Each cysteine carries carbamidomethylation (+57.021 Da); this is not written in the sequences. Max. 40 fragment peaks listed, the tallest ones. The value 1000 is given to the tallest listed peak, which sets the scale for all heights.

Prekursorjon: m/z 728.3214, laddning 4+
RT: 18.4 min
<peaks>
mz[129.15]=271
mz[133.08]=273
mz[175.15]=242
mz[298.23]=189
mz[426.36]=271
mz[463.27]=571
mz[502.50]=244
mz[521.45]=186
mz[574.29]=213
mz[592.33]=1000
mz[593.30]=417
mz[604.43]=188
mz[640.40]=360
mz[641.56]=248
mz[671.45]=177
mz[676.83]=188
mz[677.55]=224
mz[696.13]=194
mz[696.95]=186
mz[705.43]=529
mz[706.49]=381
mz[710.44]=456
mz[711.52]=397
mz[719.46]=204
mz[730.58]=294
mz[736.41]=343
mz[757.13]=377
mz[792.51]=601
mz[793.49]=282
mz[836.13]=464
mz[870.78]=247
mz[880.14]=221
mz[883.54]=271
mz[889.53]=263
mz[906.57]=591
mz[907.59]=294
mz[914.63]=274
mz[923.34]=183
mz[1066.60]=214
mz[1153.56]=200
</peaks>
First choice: TPVKPSGGPCKGDACTGSSCNSLECQR, probability 99%
PTMs: only the fixed ones
Elemental formula: C113H188N38O44S4
Explained intensity: 58%
Cleavages seen: 13 of 26
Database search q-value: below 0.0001
Measured neutral mass: 2909.256 Da
Order taken from the database: T1-V3, P5-A14, T16-G17, C25-Q26
Assignments:
- y1, 175.15
- y3, 463.27
- y4, 592.33
- y5, 705.43
- y6, 792.51
- y7, 906.57
- y8, 1066.60
- y9, 1153.56
- b3, 298.23
- b4, 426.36
- b14^2, 676.83
- b15^2, 757.13
- b17^2, 836.13
- b19^2, 923.34
- b22^3, 736.41
- y4-H2O, 574.29
- y7-NH3, 889.53
- y4 M+1, 593.30
- y6 M+1, 793.49
- y7 M+1, 907.59

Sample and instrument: Biological source: Toxoplasma gondii. Peptides were produced with trypsin as the protease. Mass spectrometer: Orbitrap Eclipse. Low-resolution MS/MS; allow 0.5 m/z on fragment masses.